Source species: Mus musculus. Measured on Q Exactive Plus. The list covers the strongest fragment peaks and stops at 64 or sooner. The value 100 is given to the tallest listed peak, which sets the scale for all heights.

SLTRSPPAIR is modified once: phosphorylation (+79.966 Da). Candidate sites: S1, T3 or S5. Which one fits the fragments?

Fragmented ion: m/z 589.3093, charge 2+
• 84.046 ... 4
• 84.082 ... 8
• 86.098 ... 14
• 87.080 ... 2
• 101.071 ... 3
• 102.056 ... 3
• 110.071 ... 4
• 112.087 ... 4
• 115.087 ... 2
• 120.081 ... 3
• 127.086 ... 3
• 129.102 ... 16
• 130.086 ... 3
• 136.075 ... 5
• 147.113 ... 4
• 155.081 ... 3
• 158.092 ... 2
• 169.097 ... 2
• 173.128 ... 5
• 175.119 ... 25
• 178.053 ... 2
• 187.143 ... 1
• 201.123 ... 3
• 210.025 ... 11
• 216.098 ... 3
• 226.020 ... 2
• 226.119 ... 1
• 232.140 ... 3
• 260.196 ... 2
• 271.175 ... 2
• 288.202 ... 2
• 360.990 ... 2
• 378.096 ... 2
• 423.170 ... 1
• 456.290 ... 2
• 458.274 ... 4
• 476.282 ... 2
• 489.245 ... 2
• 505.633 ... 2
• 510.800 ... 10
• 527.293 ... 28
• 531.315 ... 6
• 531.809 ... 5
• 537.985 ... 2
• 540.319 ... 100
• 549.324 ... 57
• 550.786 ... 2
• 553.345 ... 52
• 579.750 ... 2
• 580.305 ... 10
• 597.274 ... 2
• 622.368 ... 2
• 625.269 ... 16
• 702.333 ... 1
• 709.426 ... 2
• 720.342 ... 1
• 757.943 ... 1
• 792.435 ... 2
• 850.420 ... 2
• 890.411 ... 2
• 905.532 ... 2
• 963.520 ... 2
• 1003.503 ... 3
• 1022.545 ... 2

The assignment to S5 agrees with b4 at 458.274 and y6 at 720.342, while the assignment to T3 does not. For b2 at 201.123, b4 at 458.274 and y8++ at 489.245, S5 gives a match and placement on S1 gives none. The modified site is S5, giving SLTRS[Phospho]PPAIR.

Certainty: 99%
Marked peaks: 86.098 is imm(L/I) | 112.087 is imm(R-NH3) | 158.092 is y1-NH3 | 169.097 is int(PA) | 173.128 is a2 | 175.119 is y1 | 201.123 is b2 | 271.175 is y2-NH3 | 288.202 is y2 | 456.290 is y4 | 458.274 is b4 | 489.245 is y8++ | 527.293 is b5-H3PO4 | 540.319 is prec-H3PO4++ | 553.345 is y5 | 580.305 is prec-H2O++ | 597.274 is a5 | 622.368 is y6-H3PO4 | 625.269 is b5 | 702.333 is y6-H2O | 720.342 is y6 | 792.435 is b8-H3PO4 | 890.411 is b8 | 1003.503 is b9